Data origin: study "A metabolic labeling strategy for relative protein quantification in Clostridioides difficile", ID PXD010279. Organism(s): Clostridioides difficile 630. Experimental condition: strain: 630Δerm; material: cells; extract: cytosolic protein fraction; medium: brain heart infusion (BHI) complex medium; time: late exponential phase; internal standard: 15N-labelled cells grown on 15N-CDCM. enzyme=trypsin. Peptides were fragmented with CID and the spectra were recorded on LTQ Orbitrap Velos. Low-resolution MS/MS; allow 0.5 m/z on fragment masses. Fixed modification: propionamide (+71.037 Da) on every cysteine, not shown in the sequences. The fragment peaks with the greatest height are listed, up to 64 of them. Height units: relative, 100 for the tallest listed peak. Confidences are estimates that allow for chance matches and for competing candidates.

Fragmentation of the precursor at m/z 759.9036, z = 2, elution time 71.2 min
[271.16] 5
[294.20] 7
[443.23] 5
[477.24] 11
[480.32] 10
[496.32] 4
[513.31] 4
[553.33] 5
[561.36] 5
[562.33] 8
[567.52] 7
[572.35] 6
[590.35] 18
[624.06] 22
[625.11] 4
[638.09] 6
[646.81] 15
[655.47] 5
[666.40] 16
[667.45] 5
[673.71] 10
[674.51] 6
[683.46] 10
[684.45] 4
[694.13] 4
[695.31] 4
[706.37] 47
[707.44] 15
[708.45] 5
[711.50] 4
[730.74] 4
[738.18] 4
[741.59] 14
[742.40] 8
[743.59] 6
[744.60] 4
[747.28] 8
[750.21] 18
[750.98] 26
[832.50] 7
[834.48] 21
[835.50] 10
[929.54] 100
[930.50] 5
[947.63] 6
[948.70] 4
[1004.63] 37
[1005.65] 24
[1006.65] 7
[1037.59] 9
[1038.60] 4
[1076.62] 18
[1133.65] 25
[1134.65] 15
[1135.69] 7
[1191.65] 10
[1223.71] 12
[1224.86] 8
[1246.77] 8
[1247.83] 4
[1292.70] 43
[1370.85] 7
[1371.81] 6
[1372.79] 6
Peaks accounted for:
y(9)+: 929.54
y(12)+: 1292.70
precursor-H2O++: 750.98
b(5)+: 590.35
y(10)+: 1076.62
y(12)++: 646.81
y(11)+: 1191.65
a(5)+: 562.33
y(8)+: 832.50
b(5)-H2O+: 572.35
b(13)+: 1372.79
y(9)+ iso1: 930.50
b(4)+: 443.23
y(5)+: 561.36
Putative peptide: IITDFPASLDDLAK (almost certain)
PTMs: none; Elemental formula: C69H111N15O23; Precursor error: -3.3 ppm; Matched intensity: 35%; Bonds covered: 7 of 13; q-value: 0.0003; Protein match: Adenylosuccinate synthetase (purA, Q181Q7); Organism: Clostridioides difficile; Precursor neutral mass: 1517.793 Da